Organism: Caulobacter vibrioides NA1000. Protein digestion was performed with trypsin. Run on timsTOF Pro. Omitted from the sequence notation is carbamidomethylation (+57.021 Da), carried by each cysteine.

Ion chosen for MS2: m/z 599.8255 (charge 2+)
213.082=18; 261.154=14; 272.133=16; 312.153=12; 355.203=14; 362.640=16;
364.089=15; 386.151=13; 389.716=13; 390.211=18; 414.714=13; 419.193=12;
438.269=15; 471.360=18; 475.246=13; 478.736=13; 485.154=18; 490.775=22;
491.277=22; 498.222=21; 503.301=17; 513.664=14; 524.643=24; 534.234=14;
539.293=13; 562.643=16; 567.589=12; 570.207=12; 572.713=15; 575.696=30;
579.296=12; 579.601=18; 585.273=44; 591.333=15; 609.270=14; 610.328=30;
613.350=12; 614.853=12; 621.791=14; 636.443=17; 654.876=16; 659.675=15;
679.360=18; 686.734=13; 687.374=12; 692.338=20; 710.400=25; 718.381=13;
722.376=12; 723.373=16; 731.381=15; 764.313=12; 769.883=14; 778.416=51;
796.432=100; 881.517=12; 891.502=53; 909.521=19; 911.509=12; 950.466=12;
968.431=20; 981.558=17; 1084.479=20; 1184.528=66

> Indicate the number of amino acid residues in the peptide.
Length: 12 residues.

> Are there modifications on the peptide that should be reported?
No, there is none to report.

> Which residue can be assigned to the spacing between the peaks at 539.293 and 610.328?
The match is alanine (A): gap 71.035, residue mass 71.037.

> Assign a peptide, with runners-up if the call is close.
DRPVAAVSIAAE [99%]

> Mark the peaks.
796.432 is b_8+, 891.502 is b_9-H2O+, 778.416 is b_8-H2O+, 610.328 is b_6+, 491.277 is b_10++ 13C, 490.775 is b_10++, 909.521 is b_9+, 390.211 is b_8-NH3++, 272.133 is b_2+, 438.269 is internal-PVAAV, 731.381 is y_8+, 355.203 is b_7++, 389.716 is b_8-H2O++, 539.293 is b_5+, 881.517 is a_9+

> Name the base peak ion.
mz=796.432; ion=b_8+; description=the first 8 residues (DRPVAAVS), charge 1+